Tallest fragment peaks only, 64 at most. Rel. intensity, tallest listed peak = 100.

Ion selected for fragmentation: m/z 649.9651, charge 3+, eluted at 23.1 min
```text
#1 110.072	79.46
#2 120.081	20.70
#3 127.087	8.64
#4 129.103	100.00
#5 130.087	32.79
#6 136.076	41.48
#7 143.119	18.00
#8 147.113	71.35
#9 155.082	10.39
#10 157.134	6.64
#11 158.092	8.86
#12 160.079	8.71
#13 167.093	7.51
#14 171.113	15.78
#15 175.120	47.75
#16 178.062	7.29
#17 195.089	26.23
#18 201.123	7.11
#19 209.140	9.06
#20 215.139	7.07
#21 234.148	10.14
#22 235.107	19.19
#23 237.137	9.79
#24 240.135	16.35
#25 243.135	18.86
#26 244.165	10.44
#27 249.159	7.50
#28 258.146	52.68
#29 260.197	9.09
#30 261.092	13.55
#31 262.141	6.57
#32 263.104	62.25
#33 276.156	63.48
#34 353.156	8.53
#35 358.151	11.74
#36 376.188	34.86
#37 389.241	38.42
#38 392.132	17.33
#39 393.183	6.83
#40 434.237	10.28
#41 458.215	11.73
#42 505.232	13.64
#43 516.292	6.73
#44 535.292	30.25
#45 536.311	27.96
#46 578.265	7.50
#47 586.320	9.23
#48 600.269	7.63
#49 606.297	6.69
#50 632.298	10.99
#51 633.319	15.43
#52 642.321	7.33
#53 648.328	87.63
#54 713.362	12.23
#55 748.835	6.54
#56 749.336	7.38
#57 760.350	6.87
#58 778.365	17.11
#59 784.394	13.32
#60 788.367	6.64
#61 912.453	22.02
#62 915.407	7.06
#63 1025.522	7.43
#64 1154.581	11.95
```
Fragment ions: 147.11 is y1, 234.15 is y2, 606.30 is y6, 778.37 is y8, 915.41 is y9, 458.22 is y9++, 748.84 is y14++, 578.27 is y16+++, 353.16 is b3, 129.10 is y1-H2O, 130.09 is y1-NH3, 237.14 is y5-H2O++, 760.35 is y8-H2O, 240.14 is int LGS-H2O, 258.15 is int LGS, 110.07 is imm. H, 120.08 is imm. F, 136.08 is imm. Y, 749.34 is y14++ iso1
Candidate: NTHVYAFAEHGN[+0.9840]DLGSSK
Conf.: tentative, 50%

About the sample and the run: Cleavage enzyme: trypsin. How were the ions fragmented? By HCD.